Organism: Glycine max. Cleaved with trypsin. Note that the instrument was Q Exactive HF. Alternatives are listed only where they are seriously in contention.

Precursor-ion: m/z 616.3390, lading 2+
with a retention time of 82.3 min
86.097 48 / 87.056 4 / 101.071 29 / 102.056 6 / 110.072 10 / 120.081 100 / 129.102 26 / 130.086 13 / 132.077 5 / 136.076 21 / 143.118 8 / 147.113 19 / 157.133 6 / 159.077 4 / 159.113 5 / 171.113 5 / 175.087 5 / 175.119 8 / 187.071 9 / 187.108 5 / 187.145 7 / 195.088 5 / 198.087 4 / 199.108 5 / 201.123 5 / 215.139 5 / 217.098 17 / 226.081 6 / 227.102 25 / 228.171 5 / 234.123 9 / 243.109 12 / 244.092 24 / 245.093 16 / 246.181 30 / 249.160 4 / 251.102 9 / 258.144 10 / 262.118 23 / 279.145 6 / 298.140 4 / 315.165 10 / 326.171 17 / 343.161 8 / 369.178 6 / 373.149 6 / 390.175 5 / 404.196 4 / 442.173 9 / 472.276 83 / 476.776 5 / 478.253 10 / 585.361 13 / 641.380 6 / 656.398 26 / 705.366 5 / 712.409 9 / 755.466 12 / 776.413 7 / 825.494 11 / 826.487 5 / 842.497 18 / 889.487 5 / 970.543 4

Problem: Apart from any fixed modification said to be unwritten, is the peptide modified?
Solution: No reportable modification.

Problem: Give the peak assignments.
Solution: 120.081 immonium F | 472.276 y4 | 86.097 immonium L/I | 246.181 y2 | 101.071 immonium Q | 129.102 y1-H2O | 656.398 y6 | 227.102 int. PE | 262.118 b2 | 147.113 y1 | 842.497 y8 | 326.171 int. PEV | 245.093 b2-NH3 | 585.361 y5 | 130.086 y1-NH3 | 755.466 y7 | 243.109 int. NQ | 258.144 int. SVA | 315.165 int. QSV | 234.123 a2 | 143.118 int. VA-CO | 373.149 b3-NH3 | 102.056 immonium E | 390.175 b3 | 187.108 int. SV | 199.108 int. PE-CO | 476.776 y9-H2O++ | 159.113 int. SV-CO | 228.171 y2-H2O | 171.113 int. VA | 87.056 immonium N

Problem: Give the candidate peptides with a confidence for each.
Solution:
1. FNQSVALPEVK	99%

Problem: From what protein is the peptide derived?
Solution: Enoyl reductase (ER) domain-containing protein (GLYMA_16G073600, I1MLW9), residues 27 to 37 (not unique: other genes encoding it, 1).

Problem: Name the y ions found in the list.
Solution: y1, y2, y4, y5, y6, y7 and y8.

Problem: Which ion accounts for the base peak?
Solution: m/z 120.081 is identified as immonium F, representing the immonium ion of phenylalanine.

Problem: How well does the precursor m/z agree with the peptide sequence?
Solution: Calculation gives m/z 616.3377, hence an error of +2.1 ppm.